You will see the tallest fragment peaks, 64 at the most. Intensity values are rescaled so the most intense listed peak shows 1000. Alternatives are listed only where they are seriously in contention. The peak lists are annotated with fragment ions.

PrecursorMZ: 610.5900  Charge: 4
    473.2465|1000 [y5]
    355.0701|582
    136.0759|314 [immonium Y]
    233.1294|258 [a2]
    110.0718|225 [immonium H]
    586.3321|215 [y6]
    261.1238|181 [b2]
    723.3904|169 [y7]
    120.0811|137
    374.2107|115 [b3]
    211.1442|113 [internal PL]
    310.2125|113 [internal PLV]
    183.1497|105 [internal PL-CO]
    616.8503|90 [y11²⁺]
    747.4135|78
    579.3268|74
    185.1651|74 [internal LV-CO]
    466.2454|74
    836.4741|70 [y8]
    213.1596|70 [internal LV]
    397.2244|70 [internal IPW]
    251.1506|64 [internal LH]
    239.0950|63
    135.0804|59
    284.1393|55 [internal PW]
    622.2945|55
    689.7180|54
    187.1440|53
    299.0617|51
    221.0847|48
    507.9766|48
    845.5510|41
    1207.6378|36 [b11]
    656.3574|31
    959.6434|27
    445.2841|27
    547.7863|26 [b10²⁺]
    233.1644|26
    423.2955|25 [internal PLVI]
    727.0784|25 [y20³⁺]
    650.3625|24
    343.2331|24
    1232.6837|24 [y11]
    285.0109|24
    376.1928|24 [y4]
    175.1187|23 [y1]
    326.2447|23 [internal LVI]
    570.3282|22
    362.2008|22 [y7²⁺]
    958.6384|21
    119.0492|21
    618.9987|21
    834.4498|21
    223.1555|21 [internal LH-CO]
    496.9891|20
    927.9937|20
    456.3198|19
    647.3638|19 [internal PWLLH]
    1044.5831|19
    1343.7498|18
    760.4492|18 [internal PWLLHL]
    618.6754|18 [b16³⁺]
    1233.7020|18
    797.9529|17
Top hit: YPLVIAGEHNIPWLLHLPGSGR [good]
Chemical formula: C115H175N31O28 | Matched intensity: 66% | Bond coverage: 10 of 21 | Protein match: Gamma-glutamylaminecyclotransferase (GGACT, Q9BVM4) | Location: 40-61 | Taxon: Homo sapiens

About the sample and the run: The sample was obtained from Homo sapiens. Peptide fragmentation: HCD.